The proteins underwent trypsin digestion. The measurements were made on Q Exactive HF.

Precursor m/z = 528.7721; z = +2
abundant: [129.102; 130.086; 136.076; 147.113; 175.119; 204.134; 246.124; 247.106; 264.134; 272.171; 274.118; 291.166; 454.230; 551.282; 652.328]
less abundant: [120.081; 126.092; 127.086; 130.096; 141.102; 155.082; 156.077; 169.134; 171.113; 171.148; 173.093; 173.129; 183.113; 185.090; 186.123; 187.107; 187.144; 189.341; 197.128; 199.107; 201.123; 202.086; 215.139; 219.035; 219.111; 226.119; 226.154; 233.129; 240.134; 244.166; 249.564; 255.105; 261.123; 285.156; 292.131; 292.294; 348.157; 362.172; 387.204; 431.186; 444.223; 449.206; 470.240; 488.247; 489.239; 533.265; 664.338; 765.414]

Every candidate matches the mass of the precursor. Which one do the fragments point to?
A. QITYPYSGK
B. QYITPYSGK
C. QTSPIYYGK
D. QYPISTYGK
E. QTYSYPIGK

B, QYITPYSGK.

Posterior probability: 0.99
Marked peaks: 129.102: y1-18, 130.086: y1-17, 136.076: imm(Y), 147.113: y1, 171.113: internal-TP-28, 186.123: y2-18, 187.107: y2-17, 187.144: internal-IT-28, 197.128: internal-IT-18, 199.107: internal-TP, 204.134: y2, 215.139: internal-IT, 233.129: internal-PY-28, 261.123: internal-PY, 264.134: a2, 274.118: b2-18, 291.166: y3, 292.131: b2, 348.157: internal-PYS, 362.172: internal-TPY, 387.204: b3-18, 449.206: internal-TPYS, 454.230: y4, 488.247: b4-18, 489.239: b4-17, 551.282: y5, 652.328: y6, 765.414: y7